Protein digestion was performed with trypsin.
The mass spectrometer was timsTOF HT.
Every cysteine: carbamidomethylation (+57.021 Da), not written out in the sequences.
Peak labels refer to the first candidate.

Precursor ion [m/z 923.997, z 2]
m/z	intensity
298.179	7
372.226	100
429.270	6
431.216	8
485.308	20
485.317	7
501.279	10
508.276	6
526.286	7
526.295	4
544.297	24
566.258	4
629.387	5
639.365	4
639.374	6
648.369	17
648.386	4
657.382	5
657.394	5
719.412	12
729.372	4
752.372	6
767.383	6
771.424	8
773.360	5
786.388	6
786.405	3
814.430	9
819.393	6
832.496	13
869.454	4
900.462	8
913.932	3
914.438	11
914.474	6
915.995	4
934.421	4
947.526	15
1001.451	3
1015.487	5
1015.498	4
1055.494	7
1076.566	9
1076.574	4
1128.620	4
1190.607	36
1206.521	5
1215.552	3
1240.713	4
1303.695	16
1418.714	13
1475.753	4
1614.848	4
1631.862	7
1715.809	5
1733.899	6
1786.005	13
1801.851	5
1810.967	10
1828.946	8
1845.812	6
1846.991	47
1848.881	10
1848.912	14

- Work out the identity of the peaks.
  298.179,b3-H2O
372.226,y3
429.270,b4
431.216,int TTLD
485.308,y4
526.286,b5-H2O
544.297,b5
629.387,a6
639.374,b6-H2O
648.369,y5
657.382,b6
719.412,y6
771.424,b7
832.496,y7
900.462,b8
947.526,y8
1015.498,b9
1076.566,y9
1190.607,y10
1303.695,y11
1418.714,y12
1475.753,b13
1614.848,y14-H2O
1733.899,y15
1846.991,precursor

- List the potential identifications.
  ITTLDINEDLAYIPQK
Match probability: 0.99

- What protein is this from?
  O-methyltransferase (D1631_17660, A0A3M7TKU2), residues 88 to 103 (other genes whose proteins hold it: 1).